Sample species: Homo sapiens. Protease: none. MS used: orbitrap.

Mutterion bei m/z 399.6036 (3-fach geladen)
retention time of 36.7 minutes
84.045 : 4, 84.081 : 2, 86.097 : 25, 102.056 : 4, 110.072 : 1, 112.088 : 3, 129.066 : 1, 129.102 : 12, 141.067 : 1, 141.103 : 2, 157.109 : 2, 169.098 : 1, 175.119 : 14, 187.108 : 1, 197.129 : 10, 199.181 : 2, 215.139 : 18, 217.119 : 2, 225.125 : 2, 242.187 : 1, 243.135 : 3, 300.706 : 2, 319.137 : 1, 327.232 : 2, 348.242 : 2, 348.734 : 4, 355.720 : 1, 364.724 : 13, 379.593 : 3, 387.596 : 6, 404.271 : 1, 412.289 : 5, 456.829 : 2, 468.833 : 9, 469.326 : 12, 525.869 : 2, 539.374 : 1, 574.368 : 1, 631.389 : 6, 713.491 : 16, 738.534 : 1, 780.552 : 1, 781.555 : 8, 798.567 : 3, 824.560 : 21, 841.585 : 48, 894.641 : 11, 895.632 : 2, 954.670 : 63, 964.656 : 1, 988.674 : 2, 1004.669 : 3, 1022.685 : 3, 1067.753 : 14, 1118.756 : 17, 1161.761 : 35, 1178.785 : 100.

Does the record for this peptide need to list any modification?
Modifications to report: none.

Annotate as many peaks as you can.
175.119	y1
300.706	y4^2+
713.491	y5
841.585	y6
954.670	y7
1067.753	y8
243.135	b2
1022.685	b8
157.109	y1-H2O
348.734	y5-NH3^2+
824.560	y6-NH3
469.326	y7-NH3^2+
525.869	y8-NH3^2+
225.125	b2-H2O
1004.669	b8-H2O
102.056	a1
215.139	a2
242.187	internal IK
84.045	Imm-E-H2O
84.081	Imm-K-NH3
86.097	Imm-L/I
112.088	Imm-R-NH3

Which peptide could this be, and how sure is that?
ELIKIIRRR [almost certain, 99%]

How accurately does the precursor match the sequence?
Against the calculated m/z of 399.6032, the error is +1.1 ppm.

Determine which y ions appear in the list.
y1, y4, y5, y6, y7 and y8.

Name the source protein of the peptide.
Microtubule-associated protein 1 light chain 3 beta 2 (MAP1LC3B2, A6NCE7), residues 62 to 70; number of other genes with the same peptide: 1.

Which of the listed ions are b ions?
b2 and b8.